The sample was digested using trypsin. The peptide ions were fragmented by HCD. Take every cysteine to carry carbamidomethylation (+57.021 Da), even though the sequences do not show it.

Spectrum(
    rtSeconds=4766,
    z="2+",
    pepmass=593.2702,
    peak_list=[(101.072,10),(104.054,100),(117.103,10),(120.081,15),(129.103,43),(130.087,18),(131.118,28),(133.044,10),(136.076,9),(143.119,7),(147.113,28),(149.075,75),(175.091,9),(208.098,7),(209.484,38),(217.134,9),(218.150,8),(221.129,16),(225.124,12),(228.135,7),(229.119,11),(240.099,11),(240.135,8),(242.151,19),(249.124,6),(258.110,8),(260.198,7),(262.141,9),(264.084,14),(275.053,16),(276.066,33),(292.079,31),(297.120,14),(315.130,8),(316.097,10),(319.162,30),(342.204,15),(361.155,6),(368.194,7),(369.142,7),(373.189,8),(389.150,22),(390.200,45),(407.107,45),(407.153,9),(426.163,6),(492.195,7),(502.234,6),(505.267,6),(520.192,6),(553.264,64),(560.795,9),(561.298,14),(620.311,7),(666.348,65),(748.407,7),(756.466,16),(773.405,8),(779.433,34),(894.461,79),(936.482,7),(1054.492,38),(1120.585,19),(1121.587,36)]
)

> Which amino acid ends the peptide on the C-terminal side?
Lysine, i.e. K.

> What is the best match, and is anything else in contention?
MCDIIYAGDK
Probability correct: 0.99

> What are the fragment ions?
ion	m/z
imm. M	104.054
y1-H2O	129.103
y1-NH3	130.087
imm. C(cam)	133.044
imm. Y	136.076
y1	147.113
int DI	229.119
y2	262.141
a2	264.084
int CD	276.066
b2	292.079
y3	319.162
int DII	342.204
int CDI	389.150
y4	390.200
b3	407.107
a4	492.195
int CDII	502.234
int DIIY	505.267
b4	520.192
y5	553.264
y6	666.348
y7	779.433
y8	894.461
y9	1054.492

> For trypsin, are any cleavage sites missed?
Count: 0.

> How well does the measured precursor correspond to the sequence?
theoretical_mz=593.2676; error=+4.4 ppm.

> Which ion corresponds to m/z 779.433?
At m/z 779.433 the ion is y7, which denotes the last 7 residues (IIYAGDK), charge 1+.